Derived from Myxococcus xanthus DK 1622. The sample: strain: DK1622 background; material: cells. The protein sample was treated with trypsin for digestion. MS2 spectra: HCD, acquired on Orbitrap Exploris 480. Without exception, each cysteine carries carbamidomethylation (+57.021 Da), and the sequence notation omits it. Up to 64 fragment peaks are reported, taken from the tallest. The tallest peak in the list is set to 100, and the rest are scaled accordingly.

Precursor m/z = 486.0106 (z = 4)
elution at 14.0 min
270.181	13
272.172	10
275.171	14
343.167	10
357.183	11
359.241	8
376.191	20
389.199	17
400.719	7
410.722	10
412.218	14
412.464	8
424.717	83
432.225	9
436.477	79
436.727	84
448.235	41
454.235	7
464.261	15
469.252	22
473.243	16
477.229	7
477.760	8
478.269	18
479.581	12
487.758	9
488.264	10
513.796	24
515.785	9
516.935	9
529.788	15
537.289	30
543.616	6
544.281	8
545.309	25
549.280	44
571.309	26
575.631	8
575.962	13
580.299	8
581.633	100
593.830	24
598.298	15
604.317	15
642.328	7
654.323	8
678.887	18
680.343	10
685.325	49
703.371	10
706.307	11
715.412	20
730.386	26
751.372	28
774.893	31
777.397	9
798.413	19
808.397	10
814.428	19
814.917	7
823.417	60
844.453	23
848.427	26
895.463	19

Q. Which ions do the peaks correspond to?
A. 275.17 y3, 343.17 y7++, 436.48 y17++++, 436.73 y17++++ isotope, 448.24 y9++, 469.25 y5, 488.26 b9++, 516.94 y15+++, 549.28 y16+++, 581.63 y17+++, 598.30 y6, 654.32 internal PREAEA, 685.33 y7, 774.89 y15++, 798.41 y8, 823.42 y16++, 895.46 y9

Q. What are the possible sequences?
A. VVPPPREAEAPLSEGHGAK
Confidence in the match: very high, 99%